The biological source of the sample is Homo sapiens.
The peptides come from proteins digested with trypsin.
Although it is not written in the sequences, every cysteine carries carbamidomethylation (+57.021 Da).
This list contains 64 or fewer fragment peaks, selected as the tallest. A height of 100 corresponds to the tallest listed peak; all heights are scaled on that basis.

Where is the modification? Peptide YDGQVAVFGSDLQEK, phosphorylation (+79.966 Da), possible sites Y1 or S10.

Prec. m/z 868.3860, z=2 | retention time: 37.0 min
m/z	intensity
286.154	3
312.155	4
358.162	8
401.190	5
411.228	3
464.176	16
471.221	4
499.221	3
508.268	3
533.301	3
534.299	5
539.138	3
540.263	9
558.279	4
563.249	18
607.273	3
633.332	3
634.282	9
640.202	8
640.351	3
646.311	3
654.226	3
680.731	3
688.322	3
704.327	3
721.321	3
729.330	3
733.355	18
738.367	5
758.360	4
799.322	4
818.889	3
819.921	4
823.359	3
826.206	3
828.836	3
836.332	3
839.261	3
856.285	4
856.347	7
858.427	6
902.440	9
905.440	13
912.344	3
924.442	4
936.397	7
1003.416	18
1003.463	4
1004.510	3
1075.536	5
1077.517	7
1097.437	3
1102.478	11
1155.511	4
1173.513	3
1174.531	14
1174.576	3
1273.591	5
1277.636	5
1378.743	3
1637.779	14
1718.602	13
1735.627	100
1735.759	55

There is a fit between b5 at 563.249, b7 at 733.355 and y8 at 1003.416 and S10, and none between b5 at 563.249, b7 at 733.355 and y8 at 1003.416 and Y1. The modification is placed on S10, which gives YDGQVAVFGS[Phospho]DLQEK.

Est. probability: 0.99
Annotation: b4 464.18, b5 563.25, b6 634.28, y13++ 729.33, b7 733.36, y7-H3PO4 758.36, y6 799.32, y7 856.35, y8-H3PO4 905.44, y8 1003.42, y9-H3PO4 1004.51, y10-H3PO4 1075.54, y9 1102.48, y10-H2O 1155.51, y10 1173.51, precursor 1735.76